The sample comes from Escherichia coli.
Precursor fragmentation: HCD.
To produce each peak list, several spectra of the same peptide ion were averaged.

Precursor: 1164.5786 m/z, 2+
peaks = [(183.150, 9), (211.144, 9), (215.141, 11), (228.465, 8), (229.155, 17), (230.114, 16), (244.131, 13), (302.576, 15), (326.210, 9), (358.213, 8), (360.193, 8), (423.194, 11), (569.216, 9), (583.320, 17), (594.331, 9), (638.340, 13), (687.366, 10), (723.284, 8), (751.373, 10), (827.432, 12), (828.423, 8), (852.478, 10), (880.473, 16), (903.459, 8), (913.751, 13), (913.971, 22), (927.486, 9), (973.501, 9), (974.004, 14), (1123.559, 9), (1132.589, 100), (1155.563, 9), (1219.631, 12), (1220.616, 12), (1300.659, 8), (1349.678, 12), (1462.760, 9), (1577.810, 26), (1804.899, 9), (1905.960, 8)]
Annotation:
* 423.194 = y3
* 751.373 = y6
* 880.473 = y15++
* 973.501 = y17++
* 569.216 = b6
* 1349.678 = b13
* 1462.760 = b14
* 1577.810 = b15
* 1804.899 = b17
* 1905.960 = b18
* 687.366 = y6-CH4SO
* 1132.589 = precursor-CH4SO++
* 1155.563 = precursor-H2O++
* 974.004 = y17++ isotope
Peptide candidates:
* Q[Gln->pyro-Glu]GVDADINGLRQVLDNLTM[Oxidation]EK - high
Modified residues: cyclisation to pyroglutamate on Q1 and oxidation on M19
Molecular formula: C97H162N28O36S
Calculated monoisotopic mass: 2327.1427 Da
Share of listed intensity explained: 46%
Bond coverage: 7 of 20